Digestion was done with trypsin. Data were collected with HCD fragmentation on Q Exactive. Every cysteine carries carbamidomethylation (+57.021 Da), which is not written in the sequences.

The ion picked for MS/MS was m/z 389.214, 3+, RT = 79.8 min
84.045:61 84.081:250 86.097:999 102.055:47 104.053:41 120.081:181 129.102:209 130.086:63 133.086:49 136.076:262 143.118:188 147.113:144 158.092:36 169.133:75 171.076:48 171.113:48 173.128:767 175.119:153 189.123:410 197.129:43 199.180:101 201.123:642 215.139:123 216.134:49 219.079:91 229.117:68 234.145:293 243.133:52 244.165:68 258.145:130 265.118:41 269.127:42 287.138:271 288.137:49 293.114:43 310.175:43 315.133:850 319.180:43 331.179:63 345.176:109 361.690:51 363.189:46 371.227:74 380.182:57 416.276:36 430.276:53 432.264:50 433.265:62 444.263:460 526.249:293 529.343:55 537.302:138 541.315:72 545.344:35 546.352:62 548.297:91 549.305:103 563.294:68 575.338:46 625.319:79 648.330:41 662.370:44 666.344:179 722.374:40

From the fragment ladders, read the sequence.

The neutral mass calculated from the precursor m/z 389.214 and charge 3+ is 1164.620 Da.

y series | from C-terminus | start H2O + H+ (19.018):
y1 147.113: +128.095 = K
y2 234.145: +87.032 = S
y3 363.189: +129.044 = E
y4 526.249: +163.060 = Y
y5 625.319: +99.070 = V
y6 722.374: +97.055 = P
Taking the last y ion from MH+ leaves 443.25 = unidentified residues

b-ion series, N-terminus onward, starting at 1.007 (a proton):
b ion 331.179: +330.172 = unidentified residues
b ion 444.263: +113.084 = L/I
b ion 541.315: +97.052 = P

Result: <330.172>LPVYESK, incomplete where a mass is shown. L stands for leucine or isoleucine, which have the same mass.

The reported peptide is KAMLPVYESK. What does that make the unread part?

KAM weighs 330.173, for the gap of 330.172.
Calculated mass 1164.621 Da; observed 1164.620 Da.

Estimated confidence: high
Peak annotations:
  147.113 y1
  234.145 y2
  363.189 y3
  526.249 y4
  625.319 y5
  722.374 y6
  361.690 y6++
  331.179 b3
  444.263 b4
  541.315 b5
  129.102 y1-H2O
  130.086 y1-NH3
  216.134 y2-H2O
  345.176 y3-H2O
  84.045 imm E-H2O
  84.081 imm K-NH3
  86.097 imm L/I
  102.055 imm E
  104.053 imm M
  136.076 imm Y